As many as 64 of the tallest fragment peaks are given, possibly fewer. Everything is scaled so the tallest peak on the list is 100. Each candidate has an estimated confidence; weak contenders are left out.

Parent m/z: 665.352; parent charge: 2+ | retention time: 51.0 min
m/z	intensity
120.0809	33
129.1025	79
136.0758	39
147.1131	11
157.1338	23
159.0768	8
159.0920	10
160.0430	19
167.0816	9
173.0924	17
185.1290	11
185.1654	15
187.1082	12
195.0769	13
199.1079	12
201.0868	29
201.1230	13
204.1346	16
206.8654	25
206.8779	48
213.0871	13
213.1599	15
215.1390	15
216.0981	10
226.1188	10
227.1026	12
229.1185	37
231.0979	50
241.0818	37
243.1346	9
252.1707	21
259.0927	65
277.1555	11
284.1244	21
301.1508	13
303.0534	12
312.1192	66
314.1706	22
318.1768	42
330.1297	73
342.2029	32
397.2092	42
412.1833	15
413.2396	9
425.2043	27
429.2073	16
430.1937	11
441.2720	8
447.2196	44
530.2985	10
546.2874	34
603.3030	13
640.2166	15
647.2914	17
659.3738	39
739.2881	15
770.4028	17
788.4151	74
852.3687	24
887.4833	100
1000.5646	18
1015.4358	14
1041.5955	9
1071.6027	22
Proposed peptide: EEAIVELVENGK
ID confidence: high
Mods: none; Elemental formula: C57H96N14O22; Monoisotopic mass: 1328.6824 Da; Matched intensity: 69%; Backbone bonds with an ion: 10 of 11; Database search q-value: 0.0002; Taxon: Homo sapiens; Precursor neutral mass: 1328.689 Da; Termini: one end was not made by the enzyme; Order not shown by the fragments: none
Matched peaks: {"129.1025": "y(1)-H2O", "147.1131": "y(1)", "157.1338": "int. AI-CO", "173.0924": "int. EA-CO", "185.1290": "int. AI", "185.1654": "int. IV-CO", "187.1082": "y(2)-NH3", "201.0868": "int. EA", "201.1230": "int. VE-CO", "204.1346": "y(2)", "213.1599": "int. IV", "215.1390": "int. EL-CO", "229.1185": "int. VE", "231.0979": "a(2)", "241.0818": "b(2)-H2O", "243.1346": "int. EL", "259.0927": "b(2)", "301.1508": "y(3)-NH3", "312.1192": "b(3)-H2O", "314.1706": "int. EAI", "318.1768": "y(3)", "330.1297": "b(3)", "342.2029": "int. IVE", "413.2396": "int. EAIV", "425.2043": "b(4)-H2O", "429.2073": "y(4)-H2O", "430.1937": "y(4)-NH3", "441.2720": "int. VELV", "447.2196": "y(4)", "546.2874": "y(5)", "659.3738": "y(6)", "770.4028": "y(7)-H2O", "788.4151": "y(7)", "887.4833": "y(8)", "1000.5646": "y(9)", "1071.6027": "y(10)"}

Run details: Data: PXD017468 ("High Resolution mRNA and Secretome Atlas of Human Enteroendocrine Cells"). Sample from Homo sapiens. Conditions of this sample: material: organoid conditioned medium; treatment: forskolin; dose: 10 µM; time: 24 h secretion after 5 days differentiation; extract: 10 kDa filtrate, endogenous peptides. Peptides were generated by digestion with trypsin. The spectra come from Q Exactive HF, and fragmentation was by HCD.